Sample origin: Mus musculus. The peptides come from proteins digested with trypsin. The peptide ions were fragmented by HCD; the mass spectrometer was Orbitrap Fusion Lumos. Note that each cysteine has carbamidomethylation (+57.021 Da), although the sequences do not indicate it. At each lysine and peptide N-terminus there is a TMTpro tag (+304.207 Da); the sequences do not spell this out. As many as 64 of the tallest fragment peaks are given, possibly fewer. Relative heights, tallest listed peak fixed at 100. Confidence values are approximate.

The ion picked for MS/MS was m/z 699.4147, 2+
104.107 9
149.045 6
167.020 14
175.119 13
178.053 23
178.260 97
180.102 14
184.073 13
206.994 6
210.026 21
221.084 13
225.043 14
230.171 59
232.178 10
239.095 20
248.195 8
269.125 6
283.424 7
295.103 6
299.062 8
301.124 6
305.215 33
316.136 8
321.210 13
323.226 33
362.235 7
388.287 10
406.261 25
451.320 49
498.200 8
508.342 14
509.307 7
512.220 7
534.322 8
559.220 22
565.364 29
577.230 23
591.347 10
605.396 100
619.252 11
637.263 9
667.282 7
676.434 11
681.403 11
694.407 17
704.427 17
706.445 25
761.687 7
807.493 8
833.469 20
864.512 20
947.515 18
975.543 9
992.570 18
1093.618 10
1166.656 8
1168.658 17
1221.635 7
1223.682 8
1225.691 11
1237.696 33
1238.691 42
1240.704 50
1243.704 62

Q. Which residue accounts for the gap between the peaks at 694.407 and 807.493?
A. gap=113.086; residue=leucine or isoleucine (L/I); residue mass=113.084

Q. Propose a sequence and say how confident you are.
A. TQGLENK
Confidence: firm
Runners-up: nothing close

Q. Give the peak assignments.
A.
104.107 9 ?
149.045 6 ?
167.020 14 ?
175.119 13 ?
178.053 23 ?
178.260 97 ?
180.102 14 ?
184.073 13 ?
206.994 6 ?
210.026 21 ?
221.084 13 ?
225.043 14 ?
230.171 59 ?
232.178 10 ?
239.095 20 ?
248.195 8 ?
269.125 6 ?
283.424 7 ?
295.103 6 ?
299.062 8 ?
301.124 6 ?
305.215 33 tag ion
316.136 8 ?
321.210 13 ?
323.226 33 ?
362.235 7 ?
388.287 10 ?
406.261 25 b1
451.320 49 y1
498.200 8 ?
508.342 14 ?
509.307 7 ?
512.220 7 ?
534.322 8 b2
559.220 22 ?
565.364 29 y2
577.230 23 ?
591.347 10 b3
605.396 100 ?
619.252 11 ?
637.263 9 ?
667.282 7 ?
676.434 11 a4
681.403 11 ?
694.407 17 y3
704.427 17 b4
706.445 25 ?
761.687 7 ?
807.493 8 y4
833.469 20 b5
864.512 20 y5
947.515 18 b6
975.543 9 y6-NH3
992.570 18 y6
1093.618 10 ?
1166.656 8 ?
1168.658 17 ?
1221.635 7 ?
1223.682 8 ?
1225.691 11 ?
1237.696 33 ?
1238.691 42 ?
1240.704 50 ?
1243.704 62 ?